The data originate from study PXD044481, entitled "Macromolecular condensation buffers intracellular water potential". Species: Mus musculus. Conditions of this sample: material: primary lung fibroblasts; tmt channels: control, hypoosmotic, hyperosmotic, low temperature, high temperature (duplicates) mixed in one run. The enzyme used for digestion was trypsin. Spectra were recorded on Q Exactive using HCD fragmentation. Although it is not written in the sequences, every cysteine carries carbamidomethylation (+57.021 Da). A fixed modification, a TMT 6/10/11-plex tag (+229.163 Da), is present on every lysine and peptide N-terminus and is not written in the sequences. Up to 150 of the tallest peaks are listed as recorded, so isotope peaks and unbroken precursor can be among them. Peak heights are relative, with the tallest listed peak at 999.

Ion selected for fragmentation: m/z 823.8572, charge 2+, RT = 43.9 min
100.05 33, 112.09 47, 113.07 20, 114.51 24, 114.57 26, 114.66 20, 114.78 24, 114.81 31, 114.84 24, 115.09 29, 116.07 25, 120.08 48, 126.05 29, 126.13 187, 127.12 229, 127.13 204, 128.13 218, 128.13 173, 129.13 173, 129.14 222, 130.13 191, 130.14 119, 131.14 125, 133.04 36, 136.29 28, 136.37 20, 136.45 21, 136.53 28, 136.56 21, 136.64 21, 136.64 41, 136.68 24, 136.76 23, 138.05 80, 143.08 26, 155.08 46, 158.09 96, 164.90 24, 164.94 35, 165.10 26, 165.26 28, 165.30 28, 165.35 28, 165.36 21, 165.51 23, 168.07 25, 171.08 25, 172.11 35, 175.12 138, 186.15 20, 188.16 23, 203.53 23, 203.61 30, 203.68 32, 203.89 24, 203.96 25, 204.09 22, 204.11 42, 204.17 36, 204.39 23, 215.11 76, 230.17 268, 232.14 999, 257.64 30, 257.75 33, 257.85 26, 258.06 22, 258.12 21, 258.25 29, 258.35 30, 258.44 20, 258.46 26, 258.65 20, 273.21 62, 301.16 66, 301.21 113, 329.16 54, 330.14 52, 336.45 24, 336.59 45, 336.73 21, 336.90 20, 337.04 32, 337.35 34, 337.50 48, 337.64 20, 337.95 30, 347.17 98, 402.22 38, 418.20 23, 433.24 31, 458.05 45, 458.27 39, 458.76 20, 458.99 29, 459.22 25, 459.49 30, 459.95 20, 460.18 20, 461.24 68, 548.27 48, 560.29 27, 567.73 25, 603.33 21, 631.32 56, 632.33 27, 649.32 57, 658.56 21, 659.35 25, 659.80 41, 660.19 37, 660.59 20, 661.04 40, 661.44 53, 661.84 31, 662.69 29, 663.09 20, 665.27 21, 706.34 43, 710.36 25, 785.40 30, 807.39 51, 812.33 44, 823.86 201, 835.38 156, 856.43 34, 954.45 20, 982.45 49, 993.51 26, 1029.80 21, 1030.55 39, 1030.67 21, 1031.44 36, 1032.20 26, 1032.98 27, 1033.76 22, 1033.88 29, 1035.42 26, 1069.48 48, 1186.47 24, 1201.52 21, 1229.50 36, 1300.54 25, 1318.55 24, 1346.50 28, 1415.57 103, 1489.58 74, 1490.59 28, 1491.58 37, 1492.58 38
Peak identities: [(175.12, "y1 +R"), (232.14, "y2 +G"), (347.17, "y3 +N(+0.98)"), (418.20, "y4 +A"), (665.27, "y6 +SC"), (812.33, "y7 +F"), (1186.47, "y11"), (1346.50, "y12 +C"), (301.21, "b1 +A"), (461.24, "b2 +C"), (548.27, "b3 +S"), (649.32, "b4 +T"), (706.34, "b5 +G"), (835.38, "b6 +E"), (982.45, "b7 +F"), (1069.48, "b8 +S"), (1229.50, "b9 +C"), (1300.54, "b10 +A"), (1415.57, "b11 +N(+0.98)"), (158.09, "y1-17"), (215.11, "y2-17"), (329.16, "y3-18"), (330.14, "y3-17"), (273.21, "a1"), (433.24, "a2"), (807.39, "a6"), (954.45, "a7"), (1201.52, "a9"), (823.86, "precursor^2"), (112.09, "imm. R-17"), (120.08, "imm. F"), (133.04, "imm. C(cam)"), (230.17, "cleaved tag"), (126.13, "reporter ion"), (127.12, "reporter ion"), (127.13, "reporter ion"), (128.13, "reporter ion"), (128.13, "reporter ion"), (129.13, "reporter ion"), (129.14, "reporter ion"), (130.13, "reporter ion"), (130.14, "reporter ion"), (131.14, "reporter ion")]
Best match: ACSTGEFSCAN(+0.98)GR
Conf.: very strong, 99%
Modifications: deamidation on N11; Calculated monoisotopic mass: 1645.7027 Da; Precursor mass error: -1.8 ppm; Backbone bonds with an ion: 12 of 12; Organism: Mus musculus; Precursor neutral mass: 1645.700 Da; Order not shown by the fragments: none